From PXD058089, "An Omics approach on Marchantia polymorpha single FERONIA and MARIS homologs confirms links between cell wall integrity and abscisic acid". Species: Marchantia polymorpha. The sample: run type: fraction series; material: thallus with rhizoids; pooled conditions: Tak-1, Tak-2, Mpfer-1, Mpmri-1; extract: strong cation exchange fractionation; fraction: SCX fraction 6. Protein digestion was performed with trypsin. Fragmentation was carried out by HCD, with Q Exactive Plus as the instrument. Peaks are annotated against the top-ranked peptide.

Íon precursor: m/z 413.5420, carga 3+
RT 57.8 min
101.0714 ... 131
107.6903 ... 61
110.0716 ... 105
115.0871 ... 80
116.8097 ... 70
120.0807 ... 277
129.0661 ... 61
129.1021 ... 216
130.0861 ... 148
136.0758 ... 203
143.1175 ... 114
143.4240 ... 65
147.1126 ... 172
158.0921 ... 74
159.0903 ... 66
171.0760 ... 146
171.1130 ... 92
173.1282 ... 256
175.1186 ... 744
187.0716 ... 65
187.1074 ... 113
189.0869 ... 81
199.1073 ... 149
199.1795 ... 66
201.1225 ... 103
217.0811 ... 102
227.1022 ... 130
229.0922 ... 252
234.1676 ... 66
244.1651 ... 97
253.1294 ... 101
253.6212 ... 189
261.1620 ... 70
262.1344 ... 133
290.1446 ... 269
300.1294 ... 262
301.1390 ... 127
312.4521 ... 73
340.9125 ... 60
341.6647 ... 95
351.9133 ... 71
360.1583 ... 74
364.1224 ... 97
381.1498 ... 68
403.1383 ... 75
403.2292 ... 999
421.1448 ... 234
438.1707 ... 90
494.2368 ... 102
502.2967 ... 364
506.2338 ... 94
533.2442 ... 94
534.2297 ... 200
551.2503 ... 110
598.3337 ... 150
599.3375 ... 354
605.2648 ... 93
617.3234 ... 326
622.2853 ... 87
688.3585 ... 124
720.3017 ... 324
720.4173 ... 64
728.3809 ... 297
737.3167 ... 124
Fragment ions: 175.1186 (y1); 290.1446 (y2); 403.2292 (y3); 502.2967 (y4); 617.3234 (y5); 688.3585 (y6); 381.1498 (b3); 438.1707 (b4); 551.2503 (b5); 622.2853 (b6); 737.3167 (b7); 158.0921 (y1-NH3); 364.1224 (b3-NH3); 421.1448 (b4-NH3); 533.2442 (b5-H2O); 534.2297 (b5-NH3); 605.2648 (b6-NH3); 360.1583 (b7-H2O++); 101.0714 (a1); 143.1175 (GL-CO internal); 171.1130 (GL internal); 187.0716 (AD internal); 110.0716 (immonium H)
Putative peptide: QDHGLADVLDR - 99%
Calculated mass: 1237.6051 Da | Precursor error: -0.8 ppm | Bonds covered: 8 of 10 | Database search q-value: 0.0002 | From protein: glutamate synthase (NADH) (Mp_1g25420, A0AAF6AU64) | Species: Marchantia polymorpha